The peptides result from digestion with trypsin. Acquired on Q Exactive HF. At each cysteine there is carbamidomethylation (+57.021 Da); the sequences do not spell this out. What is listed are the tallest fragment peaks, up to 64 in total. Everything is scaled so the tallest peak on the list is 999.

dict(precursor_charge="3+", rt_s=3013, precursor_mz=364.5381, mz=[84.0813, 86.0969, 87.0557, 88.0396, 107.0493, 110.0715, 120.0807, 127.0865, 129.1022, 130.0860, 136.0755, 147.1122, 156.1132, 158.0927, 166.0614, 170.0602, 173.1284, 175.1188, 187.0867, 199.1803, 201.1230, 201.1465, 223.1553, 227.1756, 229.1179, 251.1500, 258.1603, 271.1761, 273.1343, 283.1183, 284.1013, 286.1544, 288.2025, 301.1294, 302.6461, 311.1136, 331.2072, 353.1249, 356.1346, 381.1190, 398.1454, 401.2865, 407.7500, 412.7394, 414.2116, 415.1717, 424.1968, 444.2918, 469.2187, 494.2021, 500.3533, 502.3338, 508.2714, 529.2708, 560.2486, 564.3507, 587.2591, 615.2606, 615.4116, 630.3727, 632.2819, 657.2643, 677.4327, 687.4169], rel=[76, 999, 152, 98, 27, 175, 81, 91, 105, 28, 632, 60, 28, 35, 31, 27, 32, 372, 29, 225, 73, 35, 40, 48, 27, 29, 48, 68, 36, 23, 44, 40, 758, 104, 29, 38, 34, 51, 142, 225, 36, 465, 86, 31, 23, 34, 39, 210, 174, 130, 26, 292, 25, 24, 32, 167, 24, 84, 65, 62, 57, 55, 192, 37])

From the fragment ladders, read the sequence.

For precursor m/z 364.5381 and charge 3+: neutral mass 1090.592 Da.

y ladder (C-terminus first), start = water + proton (19.018):
y1 175.1188: +156.1010 = R
y2 288.2025: +113.0837 = L/I
y3 401.2865: +113.0840 = L/I
y4 564.3507: +163.0642 = Y
y5 677.4327: +113.0820 = L/I
From the end of the y ladder to the whole peptide (MH+): 414.17 = residues left unassigned

Reading, N- to C-terminus: [414.17 Da]LYLLR (unresolved stretches are given as masses). Mass does not tell L from I, so L stands for either.

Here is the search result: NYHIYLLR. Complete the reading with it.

NYH weighs 414.165, for the gap of 414.17.
The peptide's calculated mass is 1090.592 Da.

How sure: 99%
Peaks accounted for: 175.1188 y1 | 288.2025 y2 | 401.2865 y3 | 201.1465 y3^2 | 564.3507 y4 | 677.4327 y5 | 407.7500 y6^2 | 415.1717 b3 | 158.0927 y1-17 | 271.1761 y2-17 | 398.1454 b3-17 | 87.0557 a1 | 199.1803 int LL-28 | 223.1553 int HI-28 | 227.1756 int LL | 251.1500 int HI | 273.1343 int YH-28 | 301.1294 int YH | 414.2116 int YHI | 86.0969 imm. L/I | 110.0715 imm. H | 136.0755 imm. Y